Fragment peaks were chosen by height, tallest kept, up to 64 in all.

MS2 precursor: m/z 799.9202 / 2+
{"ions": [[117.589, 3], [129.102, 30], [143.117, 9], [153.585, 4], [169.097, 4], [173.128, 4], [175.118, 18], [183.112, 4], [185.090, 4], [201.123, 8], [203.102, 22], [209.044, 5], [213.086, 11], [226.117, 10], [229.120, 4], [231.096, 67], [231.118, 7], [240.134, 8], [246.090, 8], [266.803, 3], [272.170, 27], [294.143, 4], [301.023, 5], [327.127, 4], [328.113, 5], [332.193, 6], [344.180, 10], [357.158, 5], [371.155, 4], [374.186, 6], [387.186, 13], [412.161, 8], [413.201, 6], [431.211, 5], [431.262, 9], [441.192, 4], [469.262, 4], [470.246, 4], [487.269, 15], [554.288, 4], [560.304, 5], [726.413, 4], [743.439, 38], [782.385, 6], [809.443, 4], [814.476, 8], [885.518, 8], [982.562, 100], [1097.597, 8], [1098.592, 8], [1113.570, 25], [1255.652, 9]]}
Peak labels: 175.118 y1 +R | 743.439 y7 | 814.476 y8 +A | 885.518 y9 +A | 982.562 y10 +P | 1097.597 y11 +D | 1255.652 y13 +SA | 231.096 b2 +TE | 344.180 b3 +I | 431.211 b4 +S | 726.413 y7-NH3 | 213.086 b2-H2O | 413.201 b4-H2O | 203.102 a2 | 169.097 internal PA | 173.128 internal IS-CO | 183.112 internal IS-H2O | 201.123 internal IS | 240.134 internal PAA | 371.155 internal SADP | 387.186 internal ISAD | 1098.592 y11 M+1
Candidate: TEISADPAAPLTGTVR (very high, 99%)
Mods: none; Elemental formula: C68H115N19O25; Explained intensity: 61%; Cleavages seen: 9 of 15; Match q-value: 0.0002; Protein: Putative site-specific recombinase transmembrane protein (NITMOv2_1330, A0A0K2G9Y1); Location: 6-21; Neutral mass: 1597.826 Da
Further peaks fit a co-eluting peptide: MNKLPDDIIEVGQK (2+, m/z 800.42): 246.090 b2 | 332.193 y3 | 374.186 b3 | 431.262 y4 | 487.269 b4 | 560.304 y5 | 1113.570 y10

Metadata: Sampled organism(s): Nitrospira moscoviensis. Sample conditions: run type: fraction series; strain: M-1; genome: NZ_CP011801.1; material: cells; medium: NOB mineral salts medium with nitrite; setting: membrane bioreactor, steady state; extract: soluble protein fraction, high pH reversed-phase fractionated; fraction: high pH fraction 3. The proteins were cleaved with trypsin. Recorded on Q Exactive.